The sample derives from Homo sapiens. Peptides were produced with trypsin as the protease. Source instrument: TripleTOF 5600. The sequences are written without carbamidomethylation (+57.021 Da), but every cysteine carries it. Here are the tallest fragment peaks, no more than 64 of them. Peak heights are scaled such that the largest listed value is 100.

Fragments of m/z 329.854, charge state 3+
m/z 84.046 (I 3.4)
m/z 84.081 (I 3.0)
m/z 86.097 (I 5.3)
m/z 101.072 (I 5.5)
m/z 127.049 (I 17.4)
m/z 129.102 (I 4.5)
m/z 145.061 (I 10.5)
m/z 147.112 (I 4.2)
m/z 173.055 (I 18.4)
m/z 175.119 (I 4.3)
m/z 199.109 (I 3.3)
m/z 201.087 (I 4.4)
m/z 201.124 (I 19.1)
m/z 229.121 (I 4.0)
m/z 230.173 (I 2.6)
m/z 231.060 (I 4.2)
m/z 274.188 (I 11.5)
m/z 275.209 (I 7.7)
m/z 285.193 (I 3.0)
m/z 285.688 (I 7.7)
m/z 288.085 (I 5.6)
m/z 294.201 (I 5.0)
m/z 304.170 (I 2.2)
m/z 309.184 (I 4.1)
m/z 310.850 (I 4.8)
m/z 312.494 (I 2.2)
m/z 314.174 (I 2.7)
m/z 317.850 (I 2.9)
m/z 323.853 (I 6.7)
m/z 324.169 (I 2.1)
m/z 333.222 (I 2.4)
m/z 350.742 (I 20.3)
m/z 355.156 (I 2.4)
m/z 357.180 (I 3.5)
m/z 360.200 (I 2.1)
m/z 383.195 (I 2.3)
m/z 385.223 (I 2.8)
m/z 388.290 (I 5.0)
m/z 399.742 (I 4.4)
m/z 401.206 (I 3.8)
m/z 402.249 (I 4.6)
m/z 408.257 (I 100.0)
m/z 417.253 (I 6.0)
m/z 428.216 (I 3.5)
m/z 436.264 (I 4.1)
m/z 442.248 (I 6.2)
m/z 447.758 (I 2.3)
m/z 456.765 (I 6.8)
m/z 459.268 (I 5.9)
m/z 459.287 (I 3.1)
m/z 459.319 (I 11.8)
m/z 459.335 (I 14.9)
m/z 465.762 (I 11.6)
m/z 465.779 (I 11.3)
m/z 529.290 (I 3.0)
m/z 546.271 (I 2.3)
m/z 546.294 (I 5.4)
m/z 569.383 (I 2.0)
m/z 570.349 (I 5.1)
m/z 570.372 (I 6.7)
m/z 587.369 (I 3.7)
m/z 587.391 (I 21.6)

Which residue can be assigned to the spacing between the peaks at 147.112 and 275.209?
Gap: 128.097 | Match: lysine (K) | Residue mass: 128.095

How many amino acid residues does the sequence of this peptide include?
9 amino acid residues.

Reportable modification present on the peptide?
No modifications to list.

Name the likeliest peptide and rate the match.
GDDLQAIKK [99%]

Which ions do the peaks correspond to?
immonium Q-NH3 at 84.046 | immonium K-NH3 at 84.081 | immonium L/I at 86.097 | immonium Q at 101.072 | y1-H2O at 129.102 | a2 at 145.061 | y1 at 147.112 | b2 at 173.055 | int. DL-CO at 201.124 | int. DL at 229.121 | y4^2+ at 230.173 | int. DD at 231.060 | y2 at 275.209 | y5-NH3^2+ at 285.688 | b3 at 288.085 | y5^2+ at 294.201 | y8^3+ at 310.850 | precursor-H2O^3+ at 323.853 | y6^2+ at 350.742 | int. DLQ at 357.180 | y3 at 388.290 | y7-NH3^2+ at 399.742 | y7^2+ at 408.257 | int. DLQA at 428.216 | y8-H2O^2+ at 456.765 | y4 at 459.335 | y8^2+ at 465.762 | y5-NH3 at 570.372 | y5 at 587.391